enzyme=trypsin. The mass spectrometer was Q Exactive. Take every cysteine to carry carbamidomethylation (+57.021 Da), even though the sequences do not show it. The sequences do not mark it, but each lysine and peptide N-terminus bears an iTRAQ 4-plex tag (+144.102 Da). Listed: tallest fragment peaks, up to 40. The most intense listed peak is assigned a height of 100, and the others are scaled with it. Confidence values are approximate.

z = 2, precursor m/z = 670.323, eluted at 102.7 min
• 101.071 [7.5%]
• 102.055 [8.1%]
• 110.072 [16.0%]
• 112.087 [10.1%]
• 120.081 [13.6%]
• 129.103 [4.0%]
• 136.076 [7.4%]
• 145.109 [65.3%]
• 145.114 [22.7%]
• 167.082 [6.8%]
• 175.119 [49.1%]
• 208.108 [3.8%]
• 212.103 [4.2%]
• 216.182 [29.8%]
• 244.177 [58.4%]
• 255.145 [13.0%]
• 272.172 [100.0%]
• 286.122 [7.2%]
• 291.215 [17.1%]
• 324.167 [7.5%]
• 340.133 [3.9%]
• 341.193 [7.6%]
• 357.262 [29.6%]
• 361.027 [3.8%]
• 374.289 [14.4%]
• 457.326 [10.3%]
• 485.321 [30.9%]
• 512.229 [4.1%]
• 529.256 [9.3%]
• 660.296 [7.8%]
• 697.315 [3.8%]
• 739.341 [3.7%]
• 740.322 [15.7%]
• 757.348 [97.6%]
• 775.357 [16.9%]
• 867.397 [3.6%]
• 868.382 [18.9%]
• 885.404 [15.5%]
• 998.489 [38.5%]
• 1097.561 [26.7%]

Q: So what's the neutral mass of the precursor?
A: 1338.631 Da, calculated as (m/z − 1.00728) × 2.

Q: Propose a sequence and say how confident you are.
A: VIQPMGMS(ph)PR
Match confidence: 0.99

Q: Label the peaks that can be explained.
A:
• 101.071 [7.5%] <imm Q>
• 102.055 [8.1%] <n/a>
• 110.072 [16.0%] <n/a>
• 112.087 [10.1%] <imm R-NH3>
• 120.081 [13.6%] <n/a>
• 129.103 [4.0%] <n/a>
• 136.076 [7.4%] <n/a>
• 145.109 [65.3%] <cleaved tag>
• 145.114 [22.7%] <n/a>
• 167.082 [6.8%] <n/a>
• 175.119 [49.1%] <y1>
• 208.108 [3.8%] <n/a>
• 212.103 [4.2%] <n/a>
• 216.182 [29.8%] <a1>
• 244.177 [58.4%] <b1>
• 255.145 [13.0%] <y2-NH3>
• 272.172 [100.0%] <y2>
• 286.122 [7.2%] <int(PMG)>
• 291.215 [17.1%] <n/a>
• 324.167 [7.5%] <n/a>
• 340.133 [3.9%] <n/a>
• 341.193 [7.6%] <y3-H3PO4>
• 357.262 [29.6%] <b2>
• 361.027 [3.8%] <n/a>
• 374.289 [14.4%] <n/a>
• 457.326 [10.3%] <a3>
• 485.321 [30.9%] <b3>
• 512.229 [4.1%] <n/a>
• 529.256 [9.3%] <y5-H3PO4>
• 660.296 [7.8%] <y6-H3PO4>
• 697.315 [3.8%] <n/a>
• 739.341 [3.7%] <n/a>
• 740.322 [15.7%] <n/a>
• 757.348 [97.6%] <y7-H3PO4>
• 775.357 [16.9%] <n/a>
• 867.397 [3.6%] <n/a>
• 868.382 [18.9%] <n/a>
• 885.404 [15.5%] <y8-H3PO4>
• 998.489 [38.5%] <y9-H3PO4>
• 1097.561 [26.7%] <n/a>

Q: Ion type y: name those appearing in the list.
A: y1 and y2.

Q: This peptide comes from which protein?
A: Chaperone Ric-8A (Ric8a, Q3TIR3), residues 494 to 503.